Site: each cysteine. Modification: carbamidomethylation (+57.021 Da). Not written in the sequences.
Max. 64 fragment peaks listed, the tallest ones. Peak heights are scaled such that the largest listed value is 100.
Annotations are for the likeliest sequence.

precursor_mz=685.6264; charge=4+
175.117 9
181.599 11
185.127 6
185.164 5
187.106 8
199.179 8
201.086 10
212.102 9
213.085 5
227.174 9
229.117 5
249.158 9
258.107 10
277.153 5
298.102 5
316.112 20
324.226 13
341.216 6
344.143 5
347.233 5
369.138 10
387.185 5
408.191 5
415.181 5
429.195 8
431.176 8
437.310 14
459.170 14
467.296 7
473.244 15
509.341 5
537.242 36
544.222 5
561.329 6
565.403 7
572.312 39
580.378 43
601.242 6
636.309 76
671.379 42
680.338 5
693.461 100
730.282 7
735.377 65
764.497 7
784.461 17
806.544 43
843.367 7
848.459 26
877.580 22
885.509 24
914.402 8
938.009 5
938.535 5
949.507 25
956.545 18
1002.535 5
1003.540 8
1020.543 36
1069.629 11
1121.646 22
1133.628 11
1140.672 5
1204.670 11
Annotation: y1 at 175.117, y3++ at 212.102, y4 at 537.242, y5 at 636.309, y6 at 735.377, y7 at 848.459, y8 at 949.507, y9 at 1020.543, y10 at 1133.628, y11 at 1204.670, b5 at 467.296, b6 at 580.378, b7 at 693.461, b7++ at 347.233, b8 at 806.544, b9 at 877.580, b11 at 1121.646, b11++ at 561.329, y4-CH4SO at 473.244, y5-CH4SO at 572.312, y6-CH4SO at 671.379, y7-CH4SO at 784.461, y8-CH4SO at 885.509, y9-CH4SO at 956.545, y9-H2O at 1002.535, y10-CH4SO at 1069.629, y11-CH4SO at 1140.672, b19-NH3++ at 938.009, internal IA at 185.127, internal LL-CO at 199.179, internal AE at 201.086, internal LL at 227.174, internal VE at 229.117, internal GEA at 258.107, internal AED-H2O at 298.102, internal AED at 316.112, internal PLL at 324.226, internal EDV at 344.143, internal AEDV at 415.181, internal IAED at 429.195, internal PLLI at 437.310
Match: AGKPLLIIAEDVEGEALATLVVNTM[Oxidation]R, probability 0.99
Mods: oxidation on M25
Chemical formula: C120H207N31O39S
Calculated monoisotopic mass: 2738.4888 Da
Precursor mass error: -4.5 ppm
Share of listed intensity explained: 84%
Bond coverage: 16 of 25
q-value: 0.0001
Measured neutral mass: 2738.476 Da

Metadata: The protein sample was treated with trypsin for digestion. The mass spectrometer used was Orbitrap Fusion Lumos, with HCD as the fragmentation method.